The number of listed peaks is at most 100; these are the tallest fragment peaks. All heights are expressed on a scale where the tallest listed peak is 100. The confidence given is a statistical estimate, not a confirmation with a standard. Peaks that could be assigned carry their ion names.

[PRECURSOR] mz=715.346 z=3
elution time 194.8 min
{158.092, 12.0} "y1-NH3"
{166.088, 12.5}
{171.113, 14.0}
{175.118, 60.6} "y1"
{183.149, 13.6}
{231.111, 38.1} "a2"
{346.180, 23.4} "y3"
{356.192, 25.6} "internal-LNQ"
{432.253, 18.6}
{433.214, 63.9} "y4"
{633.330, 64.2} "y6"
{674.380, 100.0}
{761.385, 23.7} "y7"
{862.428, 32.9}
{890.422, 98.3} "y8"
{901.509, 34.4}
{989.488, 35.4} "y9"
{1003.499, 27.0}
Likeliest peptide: [-17.0265]-QFDDPTLNQLVEQSLSGNR
Probability correct: 0.90
Other candidates: none close
PTMs: cyclisation to pyroglutamate on the N-terminus; Molecular formula: C91H142N26O34; Calculated monoisotopic mass: 2143.0182 Da; Matched intensity: 64%

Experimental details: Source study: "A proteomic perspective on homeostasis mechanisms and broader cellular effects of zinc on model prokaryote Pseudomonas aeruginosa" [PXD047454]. Sample from Pseudomonas aeruginosa PAO1. Experimental condition: material: cells; medium: M9 minimal medium; time: 16 h (mid-log phase). Proteins were cut into peptides with trypsin. The data come from Q Exactive.